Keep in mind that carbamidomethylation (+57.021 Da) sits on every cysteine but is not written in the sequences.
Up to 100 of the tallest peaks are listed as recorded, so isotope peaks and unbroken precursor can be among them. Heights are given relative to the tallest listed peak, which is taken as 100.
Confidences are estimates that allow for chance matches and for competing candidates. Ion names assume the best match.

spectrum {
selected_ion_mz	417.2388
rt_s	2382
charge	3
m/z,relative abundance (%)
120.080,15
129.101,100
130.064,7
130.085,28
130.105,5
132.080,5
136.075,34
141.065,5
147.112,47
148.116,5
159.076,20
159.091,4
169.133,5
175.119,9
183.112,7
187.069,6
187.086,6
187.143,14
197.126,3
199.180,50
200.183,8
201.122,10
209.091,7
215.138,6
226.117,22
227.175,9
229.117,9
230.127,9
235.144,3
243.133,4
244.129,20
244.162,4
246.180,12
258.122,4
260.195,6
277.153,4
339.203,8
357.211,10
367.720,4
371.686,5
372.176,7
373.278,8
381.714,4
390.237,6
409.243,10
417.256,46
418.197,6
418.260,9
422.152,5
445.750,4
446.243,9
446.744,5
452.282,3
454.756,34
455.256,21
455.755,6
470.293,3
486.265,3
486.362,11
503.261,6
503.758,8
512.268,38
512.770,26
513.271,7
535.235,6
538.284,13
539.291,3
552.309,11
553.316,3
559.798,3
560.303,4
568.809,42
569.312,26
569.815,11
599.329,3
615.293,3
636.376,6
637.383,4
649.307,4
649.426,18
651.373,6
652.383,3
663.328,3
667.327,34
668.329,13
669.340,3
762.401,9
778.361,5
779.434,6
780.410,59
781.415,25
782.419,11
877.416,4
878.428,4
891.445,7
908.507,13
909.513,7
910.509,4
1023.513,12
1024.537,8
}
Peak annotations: y1 147.112, y2 246.180, y3 409.243, y4 538.284, y5 667.327, y6 780.410, y7 908.507, y7²⁺ 454.756, y8²⁺ 512.268, y9²⁺ 568.809, b2 227.175, b4 470.293, y1-H2O 129.101, y1-NH3 130.085, y6-H2O 762.401, y7-H2O²⁺ 445.750, y7-NH3²⁺ 446.243, y8-H2O²⁺ 503.261, y8-NH3²⁺ 503.758, y9-NH3²⁺ 560.303, b4-H2O 452.282, a2 199.180, internal-LD-CO 201.122, internal-LE-CO 215.138, internal-LD 229.117, internal-LE 243.133, internal-DK 244.129, internal-LDK 357.211, internal-LEE 372.176, internal-EEY 422.152, internal-LEEY 535.235, immonium Y 136.075, y1-H2O iso1 130.105, y1 iso1 148.116, a2 iso1 200.183, y7-NH3²⁺ iso1 446.744, y7²⁺ iso1 455.256, y7²⁺ iso2 455.755, y8²⁺ iso1 512.770, y8²⁺ iso2 513.271, y4 iso1 539.291, y9²⁺ iso1 569.312, y9²⁺ iso2 569.815, y5 iso1 668.329, y6 iso1 781.415, y6 iso2 782.419, y7 iso1 909.513, y7 iso2 910.509
Proposed sequence: LLDKLEEYVK (very high, 99%)
Modified residues: none | Molecular formula: C58H96N12O18 | Cleavages seen: 9 of 9 | Neutral mass: 1248.695 Da | Order not shown by the fragments: none

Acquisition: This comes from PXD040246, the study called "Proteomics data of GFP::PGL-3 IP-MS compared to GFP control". Organism of origin: Caenorhabditis elegans. Conditions of this sample: material: embryos; treatment: heat stress (26 °C); extract: GFP-Trap immunoprecipitation. Proteins were subjected to digestion with trypsin. Tandem mass spectra were obtained on Orbitrap Exploris 480 by means of HCD fragmentation.